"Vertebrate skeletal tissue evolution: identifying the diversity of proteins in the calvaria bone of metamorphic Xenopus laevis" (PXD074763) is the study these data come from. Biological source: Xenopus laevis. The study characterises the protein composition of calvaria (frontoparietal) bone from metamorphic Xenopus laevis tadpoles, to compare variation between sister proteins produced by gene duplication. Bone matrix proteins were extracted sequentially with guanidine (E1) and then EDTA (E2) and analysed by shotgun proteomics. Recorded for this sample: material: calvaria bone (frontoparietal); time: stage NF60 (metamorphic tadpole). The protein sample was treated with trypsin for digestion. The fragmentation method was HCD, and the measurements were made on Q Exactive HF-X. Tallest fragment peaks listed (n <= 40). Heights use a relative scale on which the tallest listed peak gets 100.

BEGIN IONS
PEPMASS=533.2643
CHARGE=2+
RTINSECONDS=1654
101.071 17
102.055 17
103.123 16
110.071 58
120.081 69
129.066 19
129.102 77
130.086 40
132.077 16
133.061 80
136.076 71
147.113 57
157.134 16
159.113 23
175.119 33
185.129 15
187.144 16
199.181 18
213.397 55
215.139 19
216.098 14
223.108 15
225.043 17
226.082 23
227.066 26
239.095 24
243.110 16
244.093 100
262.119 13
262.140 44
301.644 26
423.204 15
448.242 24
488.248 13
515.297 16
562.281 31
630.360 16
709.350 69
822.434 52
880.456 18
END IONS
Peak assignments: {"101.071": "Q immonium", "120.081": "F immonium", "129.102": "y1-H2O", "130.086": "y1-NH3", "147.113": "y1", "216.098": "a2", "226.082": "b2-H2O", "227.066": "b2-NH3", "244.093": "b2", "262.119": "int FN", "262.140": "y2", "448.242": "y4", "562.281": "y5", "709.350": "y6", "822.434": "y7"}
Peptide call: N[Deamidated]QLFNSVDK
Match probability: 90%
Alternative assignments: NQ[Deamidated]LFNSVDK 10%
Same sequence; the site is what is uncertain.
PTMs: deamidation on N1; Elemental formula: C46H72N12O17; Theoretical neutral mass: 1064.5138 Da; Intensity explained: 50%; Neutral mass: 1064.514 Da; Order not shown by the fragments: N1-Q2, S6-V7